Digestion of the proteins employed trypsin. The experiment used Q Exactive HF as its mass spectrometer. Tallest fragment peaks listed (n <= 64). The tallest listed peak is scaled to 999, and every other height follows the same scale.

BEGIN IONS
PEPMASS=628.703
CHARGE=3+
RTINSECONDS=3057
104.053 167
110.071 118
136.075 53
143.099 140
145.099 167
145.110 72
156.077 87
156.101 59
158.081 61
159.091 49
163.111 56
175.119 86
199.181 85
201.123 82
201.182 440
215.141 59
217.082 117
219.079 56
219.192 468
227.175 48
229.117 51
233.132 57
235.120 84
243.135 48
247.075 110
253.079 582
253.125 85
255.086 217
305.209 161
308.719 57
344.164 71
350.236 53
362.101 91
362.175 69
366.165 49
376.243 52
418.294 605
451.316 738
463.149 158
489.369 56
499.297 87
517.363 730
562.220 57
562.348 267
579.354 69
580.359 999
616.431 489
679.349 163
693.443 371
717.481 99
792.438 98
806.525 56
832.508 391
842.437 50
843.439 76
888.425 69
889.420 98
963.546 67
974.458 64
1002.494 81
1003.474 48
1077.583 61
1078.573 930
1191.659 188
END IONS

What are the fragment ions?
451.316 -> y1+ +K[iTRAQ8plex], 580.359 -> y2+ +E, 693.443 -> y3+ +I, 806.525 -> y4+ +L, 418.294 -> b1+ +[iTRAQ8plex]-L, 517.363 -> b2+ +V, 616.431 -> b3+ +V, 717.481 -> b4+ +T, 832.508 -> b5+ +D, 963.546 -> b6+ +M, 1078.573 -> b7+ +D, 1191.659 -> b8+ +L, 562.348 -> y2-H2O+, 489.369 -> a2+, 199.181 -> internal-LI-CO, 201.123 -> internal-VT, 217.082 -> internal-TD, 219.079 -> internal-DM-CO, 227.175 -> internal-LI, 229.117 -> internal-DL, 243.135 -> internal-IE, 247.075 -> internal-DM, 362.101 -> internal-DMD, 463.149 -> internal-TDMD, 104.053 -> M immonium, 305.209 -> tag ion

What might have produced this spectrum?
#1 [iTRAQ8plex]-LVVTDMDLIEK[iTRAQ8plex] | 99%

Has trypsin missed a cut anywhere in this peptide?
Count: 0.

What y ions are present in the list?
y1, y2, y3 and y4.

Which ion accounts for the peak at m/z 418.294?
For m/z 418.294, the assignment is b1+: the first residue (L), charge 1+.